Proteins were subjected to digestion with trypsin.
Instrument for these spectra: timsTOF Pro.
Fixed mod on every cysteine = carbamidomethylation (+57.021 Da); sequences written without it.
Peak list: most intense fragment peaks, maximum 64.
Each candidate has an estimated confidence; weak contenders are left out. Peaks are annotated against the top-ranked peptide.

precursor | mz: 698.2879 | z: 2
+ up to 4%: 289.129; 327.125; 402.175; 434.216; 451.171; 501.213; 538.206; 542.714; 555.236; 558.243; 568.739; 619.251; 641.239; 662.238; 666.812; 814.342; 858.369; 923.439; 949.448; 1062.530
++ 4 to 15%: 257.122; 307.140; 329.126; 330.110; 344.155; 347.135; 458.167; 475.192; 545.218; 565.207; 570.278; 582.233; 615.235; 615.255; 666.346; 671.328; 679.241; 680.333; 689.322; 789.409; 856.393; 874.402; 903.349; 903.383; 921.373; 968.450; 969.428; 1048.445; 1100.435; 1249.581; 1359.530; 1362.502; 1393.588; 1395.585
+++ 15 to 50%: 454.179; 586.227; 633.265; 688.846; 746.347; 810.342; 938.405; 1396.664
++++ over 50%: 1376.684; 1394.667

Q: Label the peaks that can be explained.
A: [(289.129, "y2-H2O"), (307.140, "y2"), (329.126, "MSQ-H2O internal"), (330.110, "b3"), (344.155, "SQQ internal"), (347.135, "MSQ internal"), (454.179, "y3"), (458.167, "b4"), (475.192, "MSQQ internal"), (565.207, "y4-NH3"), (568.739, "y9-NH3++"), (582.233, "y4"), (586.227, "b5"), (633.265, "y5-CH4SO"), (679.241, "y5-H2O"), (746.347, "y6-CH4SO"), (810.342, "y6"), (814.342, "b7"), (874.402, "y7-CH4SO"), (921.373, "y7-NH3"), (938.405, "y7"), (1048.445, "y8-H2O")]

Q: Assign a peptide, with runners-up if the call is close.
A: [-17.0265]-QMSQQLDQM[+15.9949]CK, probability 0.99

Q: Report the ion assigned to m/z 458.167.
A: It is b4 at m/z 458.167: the first 4 residues (QMSQ), charge 1+.

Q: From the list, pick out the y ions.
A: y2, y3, y4, y6 and y7.

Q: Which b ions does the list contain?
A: b3, b4, b5 and b7.

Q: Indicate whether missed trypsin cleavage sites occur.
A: None were missed.